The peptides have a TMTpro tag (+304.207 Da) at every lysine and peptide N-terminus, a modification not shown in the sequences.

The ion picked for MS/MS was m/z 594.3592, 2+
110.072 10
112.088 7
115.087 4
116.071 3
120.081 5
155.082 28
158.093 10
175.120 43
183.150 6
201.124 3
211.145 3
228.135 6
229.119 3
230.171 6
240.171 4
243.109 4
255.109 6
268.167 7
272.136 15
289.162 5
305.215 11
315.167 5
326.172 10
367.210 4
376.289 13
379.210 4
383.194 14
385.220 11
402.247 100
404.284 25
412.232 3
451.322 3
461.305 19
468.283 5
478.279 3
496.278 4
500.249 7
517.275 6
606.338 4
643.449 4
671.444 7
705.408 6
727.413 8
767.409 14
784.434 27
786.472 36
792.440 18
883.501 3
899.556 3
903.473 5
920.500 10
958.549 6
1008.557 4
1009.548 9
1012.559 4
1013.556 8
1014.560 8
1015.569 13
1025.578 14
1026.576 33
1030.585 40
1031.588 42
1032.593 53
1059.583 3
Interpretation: VGPLDLNR [0.99]
Precursor error: +3.7 ppm; Explained intensity: 56%; Bonds covered: 6 of 7; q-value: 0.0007; From protein: Epididymis-specific alpha-mannosidase (Man2b2, O54782); Protein positions: 716-723; Taxon: Mus musculus; Observed mass: 1186.704 Da
Peak assignments: imm(R-NH3) (112.088); internal GP (155.082); y1-NH3 (158.093); y1 (175.120); internal PL-CO (183.150); internal LD-CO (201.124); internal PL (211.145); internal LN (228.135); internal LD (229.119); internal GPL (268.167); y2-NH3 (272.136); y2 (289.162); tag ion (305.215); internal PLD (326.172); a1 (376.289); internal GPLD (383.194); y3-NH3 (385.220); y3 (402.247); b1 (404.284); b2 (461.305); y4-NH3 (500.249); y4 (517.275); a4 (643.449); b4 (671.444); y6 (727.413); y7-NH3 (767.409); y7 (784.434); b5 (786.472); b6 (899.556)

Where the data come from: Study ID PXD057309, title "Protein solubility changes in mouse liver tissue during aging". Biological source: Mus musculus. The study examines how protein solubility changes in mouse liver with age, profiling soluble and insoluble (insolubilome) protein fractions. Liver tissue fractions from mice of different ages were TMT 18-plex labelled, pooled and fractionated, so each run holds all conditions. The sample was digested using trypsin. Fragmentation: HCD; instrument: Orbitrap Exploris 480.